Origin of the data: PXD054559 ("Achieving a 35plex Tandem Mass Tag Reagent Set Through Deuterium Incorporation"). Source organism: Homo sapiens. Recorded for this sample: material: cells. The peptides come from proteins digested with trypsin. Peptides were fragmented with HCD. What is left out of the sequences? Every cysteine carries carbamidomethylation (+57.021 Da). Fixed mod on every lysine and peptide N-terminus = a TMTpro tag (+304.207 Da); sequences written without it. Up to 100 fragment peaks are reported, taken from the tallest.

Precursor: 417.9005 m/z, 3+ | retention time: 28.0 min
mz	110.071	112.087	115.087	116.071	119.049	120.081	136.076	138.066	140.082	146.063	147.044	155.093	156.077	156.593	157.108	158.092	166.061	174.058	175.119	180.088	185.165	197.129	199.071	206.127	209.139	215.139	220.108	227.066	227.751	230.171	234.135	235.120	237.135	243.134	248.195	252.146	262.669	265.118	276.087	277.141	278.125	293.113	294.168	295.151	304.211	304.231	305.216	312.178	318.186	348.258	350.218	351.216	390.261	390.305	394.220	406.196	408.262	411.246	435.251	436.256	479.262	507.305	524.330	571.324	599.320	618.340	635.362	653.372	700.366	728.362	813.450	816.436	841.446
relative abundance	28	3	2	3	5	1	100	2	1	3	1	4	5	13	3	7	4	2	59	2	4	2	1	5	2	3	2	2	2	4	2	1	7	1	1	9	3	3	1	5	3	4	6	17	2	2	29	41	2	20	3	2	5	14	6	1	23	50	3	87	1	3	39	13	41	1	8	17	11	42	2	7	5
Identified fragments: 175.119 (y(1)), 312.178 (y(2)), 156.593 (y(2)^2), 411.246 (y(3)), 206.127 (y(3)^2), 524.330 (y(4)), 262.669 (y(4)^2), 653.372 (y(5)), 816.436 (y(6)), 436.256 (b(1)), 599.320 (b(2)), 728.362 (b(3)), 841.446 (b(4)), 157.108 (y(1)-H2O), 158.092 (y(1)-NH3), 294.168 (y(2)-H2O), 295.151 (y(2)-NH3), 394.220 (y(3)-NH3), 507.305 (y(4)-NH3), 635.362 (y(5)-H2O), 318.186 (y(5)-H2O^2), 408.262 (a(1)), 571.324 (a(2)), 700.366 (a(3)), 813.450 (a(4)), 209.139 (int VH-CO), 215.139 (int EL-CO), 237.135 (int VH), 243.134 (int EL), 265.118 (int YE-CO), 293.113 (int YE), 350.218 (int LVH), 406.196 (int YEL), 479.262 (int ELVH), 110.071 (H immonium), 112.087 (R-NH3 immonium), 136.076 (Y immonium), 305.216 (tag ion)
Matches:
- MYELVHR: 0.99
Molecular formula: C50[13C]7H91N13[15N]2O14S | Matched intensity: 85% | Backbone bonds with an ion: 6 of 6 | From protein: mRNA export factor GLE1 (GLE1, Q53GS7) | Location: 134-140 | Taxon: Homo sapiens | Residues whose order the peaks leave open: none